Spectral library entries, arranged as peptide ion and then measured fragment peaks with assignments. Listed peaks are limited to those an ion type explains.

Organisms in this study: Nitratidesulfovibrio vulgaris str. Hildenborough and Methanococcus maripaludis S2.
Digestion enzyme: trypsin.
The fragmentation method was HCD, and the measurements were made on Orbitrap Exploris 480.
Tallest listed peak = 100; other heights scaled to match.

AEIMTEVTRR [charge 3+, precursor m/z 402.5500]
102.055 11 immonium E
104.053 6 immonium M
173.093 30 a2
175.119 20 y1
201.088 19 b2
381.219 19 y6^2
437.735 5 y7-H2O^2
446.739 61 y7^2
503.281 100 y8^2
558.796 9 y9-H2O^2
567.802 22 y9^2
744.401 8 y6-NH3
Confidence in the match: secure

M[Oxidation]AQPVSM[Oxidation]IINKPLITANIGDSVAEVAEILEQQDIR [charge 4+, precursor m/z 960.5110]
101.071 15 immonium Q
169.134 28 internal PV-CO
175.120 23 y1
197.129 9 internal PV
201.088 24 internal AE
219.080 16 b2
288.204 34 y2
300.156 21 internal VAE
347.139 60 b3
403.232 18 y3
531.294 26 y4
543.259 13 b5
642.325 10 y5-NH3
657.364 20 y11^2
659.349 47 y5
784.939 14 b14^2
788.393 100 y6
835.456 10 b15^2
890.418 12 b8
901.478 89 y7
927.988 30 b17^2
984.545 21 b18^2
1003.503 9 b9
1004.500 11 b9 M+1
1014.560 38 y8
1105.077 18 b21-H2O^2
1114.080 20 b21^2
1117.558 9 b10
1143.602 41 y9
1214.641 52 y10
1263.666 17 b24^2
1313.714 22 y11
1513.799 14 y13
Confidence in the match: secure

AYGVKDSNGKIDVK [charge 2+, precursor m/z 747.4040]
129.102 85 y1-H2O
130.086 10 y1-NH3
136.076 18 immonium Y
147.113 37 y1
207.113 60 a2
235.109 39 b2
246.182 100 y2
292.130 91 b3
361.209 41 y3
363.203 53 a4
391.198 30 b4
474.297 25 y4
543.795 10 y10-NH3^2
552.306 36 y10^2
558.292 10 b11-H2O^2
601.840 23 y11^2
616.308 9 b6-H2O
624.814 78 b12^2
630.352 89 y12^2
634.321 27 b6
659.405 12 y6
674.350 48 b13^2
711.887 27 y13^2
738.396 48 parent-H2O^2
738.892 55 parent-NH3^2
835.394 11 b8
860.490 44 y8
892.416 9 b9
957.502 26 y9-H2O
975.516 81 y9
1020.504 25 b10
1103.607 89 y10
1115.576 14 b11-H2O
1133.594 20 b11
1202.680 9 y11
1248.625 82 b12
1259.704 28 y12
1347.683 12 b13
Confidence in the match: secure

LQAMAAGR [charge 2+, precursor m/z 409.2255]
104.053 11 immonium M
112.087 4 immonium R-NH3
158.093 5 y1-NH3
175.120 19 y1
215.114 3 y2-NH3
225.124 9 b2-NH3
232.140 5 y2
242.151 18 b2
274.123 3 internal AMA
303.180 8 y3
313.189 5 b3
374.218 14 y4
505.257 20 y5
576.295 100 y6
687.325 16 y7-NH3
704.344 9 y7
Confidence in the match: secure

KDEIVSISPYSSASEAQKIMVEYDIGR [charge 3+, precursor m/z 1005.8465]
136.076 15 immonium Y
175.120 15 y1
201.125 11 internal SI
244.130 17 b2
345.225 41 y3
358.161 10 internal DEI
373.175 11 b3
458.261 16 a4
486.260 33 b4
557.333 16 a5
585.326 52 b5
612.338 10 y10^2
612.838 11 y10^2 M+1
623.320 22 y5
654.358 12 b6-H2O
672.362 20 b6
752.363 25 y6
785.442 47 b7
851.435 22 y7
872.481 34 b8
982.468 54 y8
1000.174 21 parent-NH3^3
1072.539 47 y19^2
1095.548 52 y9
1116.042 46 y20^2
1116.541 100 y20^2 M+1
1172.582 12 y21^2
1173.085 32 y21^2 M+1
1216.098 28 y22^2
1223.639 16 y10
1265.626 25 y23^2
1351.680 12 y11
Confidence in the match: secure